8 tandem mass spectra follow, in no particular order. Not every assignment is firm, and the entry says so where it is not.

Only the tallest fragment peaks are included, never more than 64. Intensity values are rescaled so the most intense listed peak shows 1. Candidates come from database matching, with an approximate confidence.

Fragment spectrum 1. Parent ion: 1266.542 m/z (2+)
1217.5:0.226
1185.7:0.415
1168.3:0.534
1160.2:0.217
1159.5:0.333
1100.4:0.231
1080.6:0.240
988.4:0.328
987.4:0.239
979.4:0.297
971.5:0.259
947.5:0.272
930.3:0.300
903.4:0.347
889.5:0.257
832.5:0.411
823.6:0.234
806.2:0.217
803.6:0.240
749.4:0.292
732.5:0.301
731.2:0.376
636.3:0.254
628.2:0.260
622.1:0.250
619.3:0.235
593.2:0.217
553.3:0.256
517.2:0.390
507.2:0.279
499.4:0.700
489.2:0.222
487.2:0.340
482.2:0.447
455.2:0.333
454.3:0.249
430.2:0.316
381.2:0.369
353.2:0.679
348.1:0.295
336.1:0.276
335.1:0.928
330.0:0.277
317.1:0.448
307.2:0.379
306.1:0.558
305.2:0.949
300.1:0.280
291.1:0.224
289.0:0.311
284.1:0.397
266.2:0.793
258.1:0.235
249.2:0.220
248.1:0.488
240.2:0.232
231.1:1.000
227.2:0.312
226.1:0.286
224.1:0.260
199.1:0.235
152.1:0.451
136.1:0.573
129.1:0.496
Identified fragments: nothing assigned
Sequences that fit: unknown

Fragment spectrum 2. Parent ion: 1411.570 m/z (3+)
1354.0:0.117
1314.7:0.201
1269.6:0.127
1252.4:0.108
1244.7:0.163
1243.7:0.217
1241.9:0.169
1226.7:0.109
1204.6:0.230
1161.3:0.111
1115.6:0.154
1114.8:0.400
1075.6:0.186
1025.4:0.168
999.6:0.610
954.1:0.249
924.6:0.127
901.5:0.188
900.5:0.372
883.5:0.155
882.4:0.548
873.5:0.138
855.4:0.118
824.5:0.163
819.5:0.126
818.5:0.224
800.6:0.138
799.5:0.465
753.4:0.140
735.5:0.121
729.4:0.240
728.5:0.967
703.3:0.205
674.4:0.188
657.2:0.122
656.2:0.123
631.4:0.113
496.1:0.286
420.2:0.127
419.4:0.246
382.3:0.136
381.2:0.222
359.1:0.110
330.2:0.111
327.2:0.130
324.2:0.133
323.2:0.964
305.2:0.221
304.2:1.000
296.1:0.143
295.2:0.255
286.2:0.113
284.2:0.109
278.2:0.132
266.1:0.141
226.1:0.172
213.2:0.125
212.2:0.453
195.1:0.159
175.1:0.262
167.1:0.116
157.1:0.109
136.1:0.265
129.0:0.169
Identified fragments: nothing assigned
Sequences that fit: no confident match

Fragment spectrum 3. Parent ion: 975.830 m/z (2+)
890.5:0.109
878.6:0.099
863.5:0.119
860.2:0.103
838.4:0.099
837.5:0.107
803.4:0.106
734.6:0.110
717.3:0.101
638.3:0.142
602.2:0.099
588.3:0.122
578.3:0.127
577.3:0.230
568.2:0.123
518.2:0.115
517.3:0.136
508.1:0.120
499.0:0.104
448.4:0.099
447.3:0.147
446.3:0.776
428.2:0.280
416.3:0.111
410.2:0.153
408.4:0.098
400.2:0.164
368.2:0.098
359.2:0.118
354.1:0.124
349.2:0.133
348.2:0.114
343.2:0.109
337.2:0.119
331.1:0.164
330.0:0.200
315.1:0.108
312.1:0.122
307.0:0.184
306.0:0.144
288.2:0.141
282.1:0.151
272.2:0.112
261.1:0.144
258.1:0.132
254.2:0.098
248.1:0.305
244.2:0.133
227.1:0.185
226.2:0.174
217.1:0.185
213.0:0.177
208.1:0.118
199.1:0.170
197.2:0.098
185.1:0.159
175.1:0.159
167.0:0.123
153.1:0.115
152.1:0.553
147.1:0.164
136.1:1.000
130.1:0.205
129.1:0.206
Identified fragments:
147.1: y1 +K
248.1: y2 +T
349.2: y3 +T
446.3: y4 +P
577.3: y5 +M
803.4: y7 +PE
217.1: b2 +SE
331.1: b3 +N
129.1: y1-H2O
199.1: b2-H2O
400.2: b4-H2O
568.2: b5-NH3
447.3: y4 isotope
Sequences that fit:
1. SENSS(+79.97)TQS(+79.97)S(+79.97)PEMPTTK (0.20)
2. SENS(+79.97)STQS(+79.97)S(+79.97)PEMPTTK (0.20)
3. SENS(+79.97)S(+79.97)TQS(+79.97)SPEMPTTK (0.10)
4. SENSST(+79.97)QS(+79.97)S(+79.97)PEMPTTK (0.10)
5. another sequence or form (0.40)
The site of the modification is ambiguous.

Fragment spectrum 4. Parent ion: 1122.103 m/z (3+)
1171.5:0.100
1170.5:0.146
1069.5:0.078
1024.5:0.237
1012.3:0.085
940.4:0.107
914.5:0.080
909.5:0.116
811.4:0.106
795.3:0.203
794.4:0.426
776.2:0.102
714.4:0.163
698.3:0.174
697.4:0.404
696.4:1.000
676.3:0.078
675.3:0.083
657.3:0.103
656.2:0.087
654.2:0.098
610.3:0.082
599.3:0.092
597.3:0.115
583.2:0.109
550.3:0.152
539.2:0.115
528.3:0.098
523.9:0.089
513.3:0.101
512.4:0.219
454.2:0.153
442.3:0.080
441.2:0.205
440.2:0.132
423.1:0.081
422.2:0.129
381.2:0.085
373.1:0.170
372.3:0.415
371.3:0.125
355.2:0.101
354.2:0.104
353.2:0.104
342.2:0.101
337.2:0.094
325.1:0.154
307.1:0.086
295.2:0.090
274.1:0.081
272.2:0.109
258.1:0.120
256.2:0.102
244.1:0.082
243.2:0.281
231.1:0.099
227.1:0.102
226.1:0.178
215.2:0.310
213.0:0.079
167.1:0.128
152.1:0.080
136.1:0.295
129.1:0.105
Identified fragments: nothing assigned
Sequences that fit: not identified

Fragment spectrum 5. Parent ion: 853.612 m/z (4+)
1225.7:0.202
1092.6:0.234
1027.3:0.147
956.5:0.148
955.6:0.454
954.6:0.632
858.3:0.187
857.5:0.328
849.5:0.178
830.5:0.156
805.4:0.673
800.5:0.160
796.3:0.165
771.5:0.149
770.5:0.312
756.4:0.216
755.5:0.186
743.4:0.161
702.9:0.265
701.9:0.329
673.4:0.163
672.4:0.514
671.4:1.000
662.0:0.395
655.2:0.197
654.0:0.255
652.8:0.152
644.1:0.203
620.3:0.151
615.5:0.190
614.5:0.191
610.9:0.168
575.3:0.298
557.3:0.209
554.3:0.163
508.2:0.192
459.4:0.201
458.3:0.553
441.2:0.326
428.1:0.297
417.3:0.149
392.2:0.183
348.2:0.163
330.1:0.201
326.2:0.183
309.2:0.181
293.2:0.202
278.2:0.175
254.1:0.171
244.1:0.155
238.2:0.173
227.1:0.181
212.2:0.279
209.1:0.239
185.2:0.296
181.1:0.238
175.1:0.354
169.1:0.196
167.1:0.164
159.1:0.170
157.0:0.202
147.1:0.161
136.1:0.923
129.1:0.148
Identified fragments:
175.1: y1 +R
181.1: y2^2+ +W
458.3: y3 +P
557.3: y4 +V
614.5: y5 +G
671.4: y6 +G
770.5: y7 +V
857.5: y8 +S
954.6: y9 +P
701.9: y13^2+
743.4: y14-H3PO4^2+
238.2: b3-H2O
575.3: b6-H3PO4
655.2: b6-H2O
441.2: y3-NH3 or b13-H3PO4^3+
800.5: b8-H3PO4 or b15-H2O^2+
459.4: y3 isotope
672.4: y6 isotope
771.5: y7 isotope
955.6: y9 isotope
Sequences that fit:
1. GTPVHT(+79.97)PKES(+79.97)PAGTPNPT(+79.97)PPSS(+79.97)PSVGGVPWR (0.20)
2. GTPVHT(+79.97)PKES(+79.97)PAGT(+79.97)PNPTPPSS(+79.97)PSVGGVPWR (0.10)
3. GTPVHT(+79.97)PKESPAGT(+79.97)PNPT(+79.97)PPSS(+79.97)PSVGGVPWR (0.10)
4. GTPVHT(+79.97)PKES(+79.97)PAGT(+79.97)PNPT(+79.97)PPSSPSVGGVPWR (0.10)
5. another sequence or form (0.50)
The site of the modification is ambiguous.

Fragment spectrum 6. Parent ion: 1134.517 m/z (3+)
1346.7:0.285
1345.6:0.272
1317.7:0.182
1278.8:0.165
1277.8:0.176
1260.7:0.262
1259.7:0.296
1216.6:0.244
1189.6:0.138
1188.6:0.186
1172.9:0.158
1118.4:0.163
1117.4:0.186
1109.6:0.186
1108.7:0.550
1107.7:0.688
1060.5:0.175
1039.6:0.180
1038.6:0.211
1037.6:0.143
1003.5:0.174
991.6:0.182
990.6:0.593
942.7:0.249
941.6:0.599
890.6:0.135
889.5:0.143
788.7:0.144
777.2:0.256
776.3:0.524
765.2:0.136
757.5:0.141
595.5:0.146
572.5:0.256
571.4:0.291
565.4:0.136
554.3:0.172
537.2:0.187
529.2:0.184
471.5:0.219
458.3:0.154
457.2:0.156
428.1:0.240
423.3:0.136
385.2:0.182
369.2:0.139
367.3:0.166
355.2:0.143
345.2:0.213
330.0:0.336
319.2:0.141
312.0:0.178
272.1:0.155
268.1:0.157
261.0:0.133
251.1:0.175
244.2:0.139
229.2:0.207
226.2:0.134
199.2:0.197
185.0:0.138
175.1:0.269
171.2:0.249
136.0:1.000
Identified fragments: nothing assigned
Sequences that fit: none found

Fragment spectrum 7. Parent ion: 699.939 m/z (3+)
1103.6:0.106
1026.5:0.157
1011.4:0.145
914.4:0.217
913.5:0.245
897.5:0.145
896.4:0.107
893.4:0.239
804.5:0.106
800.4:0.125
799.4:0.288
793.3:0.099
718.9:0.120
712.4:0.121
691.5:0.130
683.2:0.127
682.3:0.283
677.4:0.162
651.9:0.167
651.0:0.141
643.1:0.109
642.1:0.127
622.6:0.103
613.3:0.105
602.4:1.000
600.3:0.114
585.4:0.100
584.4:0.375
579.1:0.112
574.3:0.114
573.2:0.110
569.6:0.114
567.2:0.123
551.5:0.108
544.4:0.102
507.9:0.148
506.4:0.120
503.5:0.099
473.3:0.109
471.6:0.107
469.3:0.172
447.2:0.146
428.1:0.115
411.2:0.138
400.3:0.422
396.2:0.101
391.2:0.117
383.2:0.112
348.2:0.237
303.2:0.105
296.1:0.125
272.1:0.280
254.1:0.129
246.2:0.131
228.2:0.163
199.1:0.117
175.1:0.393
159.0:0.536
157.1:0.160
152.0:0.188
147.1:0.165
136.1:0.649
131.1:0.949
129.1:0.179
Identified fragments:
175.1: y1 +R
303.2: y2 +K
400.3: y3 +P
567.2: y4 +S(+79.97)
682.3: y5 +D
897.5: y7 +SQ
1011.4: y8 +N
506.4: y8^2+
159.0: b2 +SA
246.2: b3 +S
544.4: b10^2+
157.1: y1-H2O
383.2: y3-NH3
469.3: y4-H3PO4
584.4: y5-H3PO4
712.4: y6-H3PO4
793.3: y6-NH3
799.4: y7-H3PO4
1026.5: y9-H3PO4
228.2: b3-H2O
131.1: a2
913.5: y8-H3PO4 or b17-H3PO4^2+
585.4: y5-H3PO4 isotope
683.2: y5 isotope
800.4: y7-H3PO4 isotope
Sequences that fit:
1. SASSDTS(+79.97)EELNSQDS(+79.97)PKR (0.30)
2. SASS(+79.97)DTSEELNSQDS(+79.97)PKR (0.30)
3. SASSDT(+79.97)SEELNSQDS(+79.97)PKR (0.25)
4. SAS(+79.97)SDTSEELNSQDS(+79.97)PKR (0.10)
The site of the modification is ambiguous.
From protein: Na(+)/H(+) exchange regulatory cofactor NHE-RF1 (Nherf1, P70441) | Species: Mus musculus

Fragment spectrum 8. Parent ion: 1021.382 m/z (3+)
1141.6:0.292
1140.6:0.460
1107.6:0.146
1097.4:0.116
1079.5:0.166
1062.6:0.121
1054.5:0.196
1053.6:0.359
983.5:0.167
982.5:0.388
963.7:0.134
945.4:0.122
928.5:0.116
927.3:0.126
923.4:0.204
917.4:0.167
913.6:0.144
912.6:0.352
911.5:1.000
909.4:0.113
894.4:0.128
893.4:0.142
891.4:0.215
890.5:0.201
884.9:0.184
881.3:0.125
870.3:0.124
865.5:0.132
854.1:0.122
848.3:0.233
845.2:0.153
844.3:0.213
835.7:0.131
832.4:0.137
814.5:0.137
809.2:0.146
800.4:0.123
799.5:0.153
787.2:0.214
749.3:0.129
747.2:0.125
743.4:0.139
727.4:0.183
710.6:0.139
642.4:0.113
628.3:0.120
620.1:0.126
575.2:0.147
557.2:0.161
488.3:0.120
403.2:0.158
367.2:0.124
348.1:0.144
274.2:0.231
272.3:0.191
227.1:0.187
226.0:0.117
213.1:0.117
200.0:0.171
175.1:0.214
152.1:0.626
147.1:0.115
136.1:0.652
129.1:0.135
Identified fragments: nothing assigned
Sequences that fit: unassigned

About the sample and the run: Organism: Mus musculus. The data come from Orbitrap Fusion Lumos. Fragment tolerance: 0.5 m/z.